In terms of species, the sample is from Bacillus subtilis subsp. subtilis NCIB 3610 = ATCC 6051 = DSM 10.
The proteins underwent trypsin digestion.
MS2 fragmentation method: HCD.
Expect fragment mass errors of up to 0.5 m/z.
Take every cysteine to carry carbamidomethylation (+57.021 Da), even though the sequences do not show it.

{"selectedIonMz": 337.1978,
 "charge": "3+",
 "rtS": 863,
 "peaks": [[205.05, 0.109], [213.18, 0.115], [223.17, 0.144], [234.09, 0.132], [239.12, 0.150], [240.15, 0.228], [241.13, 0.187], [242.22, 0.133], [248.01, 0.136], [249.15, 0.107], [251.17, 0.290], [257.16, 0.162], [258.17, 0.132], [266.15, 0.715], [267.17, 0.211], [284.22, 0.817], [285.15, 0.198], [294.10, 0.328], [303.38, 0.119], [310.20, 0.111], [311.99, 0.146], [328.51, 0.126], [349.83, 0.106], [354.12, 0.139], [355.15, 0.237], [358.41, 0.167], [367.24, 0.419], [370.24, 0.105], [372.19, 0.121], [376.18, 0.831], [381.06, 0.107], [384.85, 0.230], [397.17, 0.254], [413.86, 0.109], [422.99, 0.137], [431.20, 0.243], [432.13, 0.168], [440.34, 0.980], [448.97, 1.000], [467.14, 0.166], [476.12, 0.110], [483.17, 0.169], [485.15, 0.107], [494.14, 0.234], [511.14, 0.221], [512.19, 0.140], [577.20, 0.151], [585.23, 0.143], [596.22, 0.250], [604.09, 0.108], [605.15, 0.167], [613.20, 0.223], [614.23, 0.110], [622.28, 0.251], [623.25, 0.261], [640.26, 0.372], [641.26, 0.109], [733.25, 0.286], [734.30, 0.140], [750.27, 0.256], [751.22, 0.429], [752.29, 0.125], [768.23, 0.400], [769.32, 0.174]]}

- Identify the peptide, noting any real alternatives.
  IKQENIHK, 99%

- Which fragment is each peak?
  y2-H2O (266.15) | y2 (284.22) | b3 (370.24) | y6 2+ (384.85) | y3 (397.17) | y7 2+ (448.97) | y4 (511.14) | b5 (613.20) | b5 iso1 (614.23) | y5 (640.26) | y5 iso1 (641.26) | y6 (768.23) | y6 iso1 (769.32)

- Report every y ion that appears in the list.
  y2, y3, y4, y5, y6 and y7.

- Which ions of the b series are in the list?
  b3 and b5.

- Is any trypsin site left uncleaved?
  1, after K2.

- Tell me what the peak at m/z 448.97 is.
  The peak at m/z 448.97 is the ion y7 2+, which here means the last 7 residues (KQENIHK), charge 2+.